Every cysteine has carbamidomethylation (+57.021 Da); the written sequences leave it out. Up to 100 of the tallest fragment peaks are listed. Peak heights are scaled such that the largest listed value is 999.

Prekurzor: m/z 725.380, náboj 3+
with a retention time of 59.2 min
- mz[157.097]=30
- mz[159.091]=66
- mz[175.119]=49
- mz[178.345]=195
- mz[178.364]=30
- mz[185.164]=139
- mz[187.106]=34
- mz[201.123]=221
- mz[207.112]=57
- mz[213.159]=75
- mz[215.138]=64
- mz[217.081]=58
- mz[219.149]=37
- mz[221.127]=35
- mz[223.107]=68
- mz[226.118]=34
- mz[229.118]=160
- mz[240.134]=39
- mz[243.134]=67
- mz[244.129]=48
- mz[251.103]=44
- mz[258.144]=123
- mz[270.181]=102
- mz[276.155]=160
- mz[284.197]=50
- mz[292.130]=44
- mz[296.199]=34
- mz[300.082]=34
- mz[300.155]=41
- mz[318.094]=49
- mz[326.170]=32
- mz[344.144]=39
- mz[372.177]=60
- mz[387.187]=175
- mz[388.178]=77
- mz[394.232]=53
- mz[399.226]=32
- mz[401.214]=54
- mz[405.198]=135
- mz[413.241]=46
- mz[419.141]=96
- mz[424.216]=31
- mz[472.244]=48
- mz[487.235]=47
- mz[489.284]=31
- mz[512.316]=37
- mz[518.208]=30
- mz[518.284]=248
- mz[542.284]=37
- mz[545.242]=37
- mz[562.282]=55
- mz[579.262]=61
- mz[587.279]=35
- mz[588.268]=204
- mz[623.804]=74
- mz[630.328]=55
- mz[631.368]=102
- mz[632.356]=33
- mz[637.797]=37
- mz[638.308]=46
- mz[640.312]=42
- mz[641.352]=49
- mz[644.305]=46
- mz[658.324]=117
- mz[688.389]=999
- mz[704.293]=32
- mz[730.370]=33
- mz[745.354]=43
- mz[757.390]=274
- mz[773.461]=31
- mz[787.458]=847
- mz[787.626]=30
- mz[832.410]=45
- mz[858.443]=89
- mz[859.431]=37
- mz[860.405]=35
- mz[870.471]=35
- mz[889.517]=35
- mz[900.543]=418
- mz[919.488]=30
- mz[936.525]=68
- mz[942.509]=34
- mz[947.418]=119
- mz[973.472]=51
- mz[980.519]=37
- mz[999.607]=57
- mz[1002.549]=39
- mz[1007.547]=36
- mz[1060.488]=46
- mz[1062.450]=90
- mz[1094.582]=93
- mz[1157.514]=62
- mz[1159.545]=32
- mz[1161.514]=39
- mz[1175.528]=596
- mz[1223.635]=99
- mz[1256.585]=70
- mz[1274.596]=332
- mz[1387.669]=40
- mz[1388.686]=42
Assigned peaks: y6 at 688.389 | y7 at 787.458 | b10 at 1175.528 | y8 at 900.543 | b11 at 1274.596 | b6 at 757.390 | y4 at 518.284 | a2 at 201.123 | b10^2 at 588.268 | y3-18 at 387.187 | b2 at 229.118 | y2 at 276.155 | VI-28 internal at 185.164 | y3 at 405.198 | y2-18 at 258.144 | b5 at 658.324 | IVG internal at 270.181 | y5 at 631.368 | TDSD internal at 419.141 | b7 at 858.443 | y3-17 at 388.178 | VI internal at 213.159 | b11-18 at 1256.585 | LE internal at 243.134 | Imm-W at 159.091 | LE-28 internal at 215.138 | b10-18 at 1157.514 | b10-18^2 at 579.262 | LEE internal at 372.177 | TD internal at 217.081 | y9 at 999.607 | a5 at 630.328 | y7^2 at 394.232 | b8 at 973.472 | GIL internal at 284.197 | DSD internal at 318.094 | DK internal at 244.129 | b4 at 472.244 | b8^2 at 487.235 | GILE internal at 413.241 | b9 at 1060.488 | b5-18 at 640.312 | b12 at 1387.669 | b3 at 344.144 | b11^2 at 637.797 | DSD-18 internal at 300.082 | VG internal at 157.097
Candidate: IDDKWVTDSDVIVGILEEK - 99%
Formula: C97H156N22O34 | Calculated monoisotopic mass: 2173.1154 Da | Matched intensity: 74% | Cleavages seen: 16 of 18 | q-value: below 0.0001 | Source protein: Glutathione S-transferase DHAR1, mitochondrial (DHAR1, Q9FWR4) | Species: Arabidopsis thaliana | Precursor neutral mass: 2173.118 Da | Residues whose order the peaks leave open: I1-D2, E18-K19

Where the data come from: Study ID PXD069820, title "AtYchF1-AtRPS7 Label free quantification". Biological source: Arabidopsis thaliana. Protease: trypsin. Acquisition details: instrument Orbitrap Fusion Lumos, fragmentation HCD.